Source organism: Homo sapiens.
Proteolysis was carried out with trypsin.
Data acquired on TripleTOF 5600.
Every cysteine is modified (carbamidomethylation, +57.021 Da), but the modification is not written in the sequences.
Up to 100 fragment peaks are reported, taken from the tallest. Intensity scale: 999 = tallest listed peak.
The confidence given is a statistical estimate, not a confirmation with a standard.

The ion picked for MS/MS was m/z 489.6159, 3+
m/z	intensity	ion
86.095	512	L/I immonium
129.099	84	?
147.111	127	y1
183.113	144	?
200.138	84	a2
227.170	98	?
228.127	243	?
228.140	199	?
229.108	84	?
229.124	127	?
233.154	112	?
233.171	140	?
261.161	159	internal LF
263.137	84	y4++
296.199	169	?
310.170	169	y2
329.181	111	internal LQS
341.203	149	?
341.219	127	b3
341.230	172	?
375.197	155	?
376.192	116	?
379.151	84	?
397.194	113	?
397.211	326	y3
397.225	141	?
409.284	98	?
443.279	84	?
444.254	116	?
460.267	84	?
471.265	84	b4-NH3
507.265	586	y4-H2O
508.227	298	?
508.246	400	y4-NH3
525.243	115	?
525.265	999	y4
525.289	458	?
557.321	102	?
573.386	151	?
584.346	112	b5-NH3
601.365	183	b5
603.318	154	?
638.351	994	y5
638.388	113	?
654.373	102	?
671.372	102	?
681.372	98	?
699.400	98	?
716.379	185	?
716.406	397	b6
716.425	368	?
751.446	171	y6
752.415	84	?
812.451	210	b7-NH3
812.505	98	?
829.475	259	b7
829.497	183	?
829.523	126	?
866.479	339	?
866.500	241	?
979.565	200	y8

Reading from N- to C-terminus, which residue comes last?
It is lysine (K).

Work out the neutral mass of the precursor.
First m/z − 1.00728, then × 3: 1465.826 Da.

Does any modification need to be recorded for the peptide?
No, there is none to report.

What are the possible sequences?
LNLFLDLLQSYK
Confidence: 99%